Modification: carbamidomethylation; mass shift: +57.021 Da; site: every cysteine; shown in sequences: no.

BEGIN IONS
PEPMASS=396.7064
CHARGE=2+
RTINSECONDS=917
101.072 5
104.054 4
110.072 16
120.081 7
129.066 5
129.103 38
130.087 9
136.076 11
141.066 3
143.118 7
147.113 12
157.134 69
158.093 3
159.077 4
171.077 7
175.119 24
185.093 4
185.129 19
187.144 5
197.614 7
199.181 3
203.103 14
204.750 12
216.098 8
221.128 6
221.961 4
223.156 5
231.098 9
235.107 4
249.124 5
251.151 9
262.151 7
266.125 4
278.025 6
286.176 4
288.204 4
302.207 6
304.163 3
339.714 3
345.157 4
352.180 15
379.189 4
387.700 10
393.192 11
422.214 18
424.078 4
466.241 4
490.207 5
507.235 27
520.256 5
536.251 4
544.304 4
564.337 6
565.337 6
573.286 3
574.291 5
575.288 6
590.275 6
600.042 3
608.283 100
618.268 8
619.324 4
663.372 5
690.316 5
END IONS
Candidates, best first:
1. ALTNMSR	99%
Calculated monoisotopic mass: 791.3960 Da
Error: +2.9 ppm
Backbone bonds with an ion: 5 of 6
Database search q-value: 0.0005
Observed mass: 791.398 Da
Order not shown by the fragments: A1-L2
Peak identities: 104.054: M immonium, 157.134: a(2), 158.093: y(1)-NH3, 175.119: y(1), 185.129: b(2), 216.098: int(TN), 262.151: y(2), 286.176: b(3), 352.180: y(6)-H2O^2, 387.700: prec-H2O^2, 393.192: y(3), 490.207: y(4)-NH3, 507.235: y(4), 590.275: y(5)-H2O, 608.283: y(5)

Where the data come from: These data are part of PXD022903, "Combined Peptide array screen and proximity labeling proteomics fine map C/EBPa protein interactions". The origin of the sample is Homo sapiens. Recorded for this sample: strain: NB4; material: cells; extract: neutravidin pulldown of biotinylated proteins; method: BioID, label-free DDA, Q Exactive HF-X. Peptides were produced with trypsin as the protease. Fragment ions were generated by HCD.